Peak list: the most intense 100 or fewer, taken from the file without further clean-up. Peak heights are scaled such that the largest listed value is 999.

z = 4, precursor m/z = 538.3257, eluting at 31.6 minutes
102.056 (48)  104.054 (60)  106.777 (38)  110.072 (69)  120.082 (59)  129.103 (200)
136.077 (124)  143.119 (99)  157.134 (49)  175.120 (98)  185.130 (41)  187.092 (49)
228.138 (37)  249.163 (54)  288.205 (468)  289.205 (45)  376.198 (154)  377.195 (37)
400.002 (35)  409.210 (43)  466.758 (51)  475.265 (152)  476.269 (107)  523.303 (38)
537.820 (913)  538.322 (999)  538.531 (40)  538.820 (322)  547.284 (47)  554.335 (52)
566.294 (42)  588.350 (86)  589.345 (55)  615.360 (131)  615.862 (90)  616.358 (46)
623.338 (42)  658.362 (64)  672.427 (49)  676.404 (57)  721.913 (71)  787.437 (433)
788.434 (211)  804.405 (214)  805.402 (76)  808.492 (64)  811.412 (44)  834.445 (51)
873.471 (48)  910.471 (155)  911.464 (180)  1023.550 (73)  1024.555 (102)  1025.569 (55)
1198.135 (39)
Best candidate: ILKPAGEVIALIKPQFEAGR (very likely)
Formula: C100H168N26O26
Monoisotopic mass: 2149.2623 Da
Bonds covered: 6 of 19
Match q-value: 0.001
From protein: 16S/23S rRNA (Cytidine-2'-O)-methyltransferase TlyA (DEACI_2521, A0A8S0WZQ7)
Neutral mass: 2149.274 Da
Annotation: 175.120 [y1], 804.405 [y7], 466.758 [y8^2+], 523.303 [y9^2+], 615.360 [y11^2+], 808.492 [b8], 102.056 [immonium E], 120.082 [immonium F], 615.862 [y11^2+ iso1], 616.358 [y11^2+ iso2], 805.402 [y7 iso1]
Likely co-fragmented peptide: RPELVEADIIVSGGR/3 at m/z 537.64, with 376.198 [y4], 475.265 [y5], 588.350 [y6], 910.471 [b8], 1023.550 [b9]

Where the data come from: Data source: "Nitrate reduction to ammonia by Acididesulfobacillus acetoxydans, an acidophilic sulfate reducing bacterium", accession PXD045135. Taxonomy: Acididesulfobacillus acetoxydans. Experimental condition: strain: DSM 29876; material: cells; medium: anoxic basal medium with glycerol and yeast extract; time: mid-exponential phase; treatment: nitrate as electron acceptor (20 mM nitrate). Digestion protease: trypsin. These are HCD spectra acquired on Orbitrap Exploris 480.